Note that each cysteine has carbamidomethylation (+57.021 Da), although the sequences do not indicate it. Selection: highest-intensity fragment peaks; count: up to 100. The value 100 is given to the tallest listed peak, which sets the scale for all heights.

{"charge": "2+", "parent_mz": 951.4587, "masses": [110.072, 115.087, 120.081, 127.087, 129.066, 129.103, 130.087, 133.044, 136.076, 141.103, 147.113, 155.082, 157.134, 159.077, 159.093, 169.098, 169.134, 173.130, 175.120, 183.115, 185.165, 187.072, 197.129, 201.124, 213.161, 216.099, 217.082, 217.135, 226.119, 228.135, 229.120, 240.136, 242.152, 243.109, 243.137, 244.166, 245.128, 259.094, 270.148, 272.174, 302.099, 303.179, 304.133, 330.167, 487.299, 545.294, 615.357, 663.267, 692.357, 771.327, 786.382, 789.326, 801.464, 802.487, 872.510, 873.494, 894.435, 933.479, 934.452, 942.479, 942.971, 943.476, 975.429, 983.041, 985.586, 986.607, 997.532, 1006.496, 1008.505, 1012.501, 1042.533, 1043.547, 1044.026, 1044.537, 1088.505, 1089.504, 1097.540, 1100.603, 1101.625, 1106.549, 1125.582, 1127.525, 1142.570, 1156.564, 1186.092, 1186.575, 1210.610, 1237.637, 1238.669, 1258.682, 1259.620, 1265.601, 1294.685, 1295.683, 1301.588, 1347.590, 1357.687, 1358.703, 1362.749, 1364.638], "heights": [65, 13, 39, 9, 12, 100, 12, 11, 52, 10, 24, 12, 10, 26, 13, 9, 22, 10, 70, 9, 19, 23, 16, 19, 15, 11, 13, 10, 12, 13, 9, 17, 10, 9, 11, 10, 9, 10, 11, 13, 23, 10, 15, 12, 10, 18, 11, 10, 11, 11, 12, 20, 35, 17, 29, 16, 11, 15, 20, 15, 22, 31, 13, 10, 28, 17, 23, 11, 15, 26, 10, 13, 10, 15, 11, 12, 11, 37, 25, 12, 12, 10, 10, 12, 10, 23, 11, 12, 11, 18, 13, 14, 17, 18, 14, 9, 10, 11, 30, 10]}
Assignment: NTDNYGHDLASVQALQR, probability 0.99
Modifications: none
Calculated monoisotopic mass: 1900.9028 Da
Error: +0.0 ppm
Cleavages seen: 11 of 16
Protein match: Spectrin alpha chain, non-erythrocytic 1 (SPTAN1, Q13813)
Species: Homo sapiens
Measured neutral mass: 1900.903 Da
Matched peaks: 110.072 (imm H), 136.076 (imm Y), 175.120 (y1), 216.099 (b2), 303.179 (y2), 487.299 (y4), 615.357 (y5), 801.464 (y7), 872.510 (y8), 894.435 (y16(2+)), 985.586 (y9), 1100.603 (y10), 1294.685 (y12), 1295.683 (y12 13C)

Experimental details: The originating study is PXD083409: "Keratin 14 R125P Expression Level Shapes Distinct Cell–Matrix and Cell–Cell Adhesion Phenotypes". The biological material was derived from Homo sapiens. Conditions of this sample: material: integrin adhesion complexes from keratinocytes; time: 72 h culture; extract: DTBP-crosslinked integrin adhesion complex isolation, in-gel trypsin digestion. Cleavage enzyme: trypsin. Instrument | Q Exactive HF.